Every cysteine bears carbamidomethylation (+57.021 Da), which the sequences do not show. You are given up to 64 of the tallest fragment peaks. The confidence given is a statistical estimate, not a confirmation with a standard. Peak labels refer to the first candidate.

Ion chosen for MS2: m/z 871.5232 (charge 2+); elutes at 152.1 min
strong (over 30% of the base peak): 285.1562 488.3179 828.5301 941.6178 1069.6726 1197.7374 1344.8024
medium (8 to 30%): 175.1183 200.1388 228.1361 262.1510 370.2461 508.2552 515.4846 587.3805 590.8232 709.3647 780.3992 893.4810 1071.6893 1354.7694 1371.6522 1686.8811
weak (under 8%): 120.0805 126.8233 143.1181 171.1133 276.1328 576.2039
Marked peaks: y1 175.1183; y2 262.1510; y4 488.3179; y5 587.3805; y7 828.5301; y8 941.6178; y9 1069.6726; y10 1197.7374; y11 1344.8024; b2 171.1133; b3 285.1562; a2 143.1181; int. NI-CO 200.1388; int. NI 228.1361; int. FQ 276.1328; imm. F 120.0805
Putative IDs:
1. VANIFQQIQLVLLSR | 0.99
Monoisotopic mass: 1741.0250 Da; Precursor error: +3.9 ppm; Intensity explained: 78%; Bonds covered: 11 of 14; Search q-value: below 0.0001; Measured neutral mass: 1741.032 Da

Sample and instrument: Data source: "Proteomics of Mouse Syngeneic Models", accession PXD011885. Species sampled: Mus musculus. Experimental condition: strain: MC38; tumor type: colorectal cancer; extract: membrane-enriched fraction. The proteins underwent trypsin digestion. Instrument: Q Exactive, HCD.